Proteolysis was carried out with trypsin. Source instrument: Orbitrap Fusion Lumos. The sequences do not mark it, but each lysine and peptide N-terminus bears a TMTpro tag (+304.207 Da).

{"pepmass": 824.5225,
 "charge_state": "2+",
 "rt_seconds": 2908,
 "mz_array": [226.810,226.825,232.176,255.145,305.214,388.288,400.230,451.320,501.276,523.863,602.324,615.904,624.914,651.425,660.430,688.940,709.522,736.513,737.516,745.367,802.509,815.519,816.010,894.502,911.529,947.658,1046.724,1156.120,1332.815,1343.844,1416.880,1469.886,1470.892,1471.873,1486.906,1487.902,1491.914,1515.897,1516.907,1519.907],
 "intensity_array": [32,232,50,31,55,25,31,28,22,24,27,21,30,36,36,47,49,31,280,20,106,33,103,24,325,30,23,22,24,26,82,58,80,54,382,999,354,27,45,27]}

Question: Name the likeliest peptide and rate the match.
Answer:
1. KPLVTTAGPR, 0.99

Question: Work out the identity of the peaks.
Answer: 255.145 y2-NH3 | 305.214 whole tag | 400.230 y4 | 501.276 y5 | 602.324 y6 | 615.904 b6-H2O^2+ | 624.914 b6^2+ | 651.425 b7-H2O^2+ | 660.430 b7^2+ | 688.940 b8^2+ | 709.522 a1 | 737.516 b1 | 815.519 p-H2O^2+ | 816.010 p-NH3^2+ | 894.502 y9-NH3 | 911.529 y9 | 947.658 b3 | 1046.724 b4

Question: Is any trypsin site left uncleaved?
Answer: Count: 0.

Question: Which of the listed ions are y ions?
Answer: y4, y5, y6 and y9.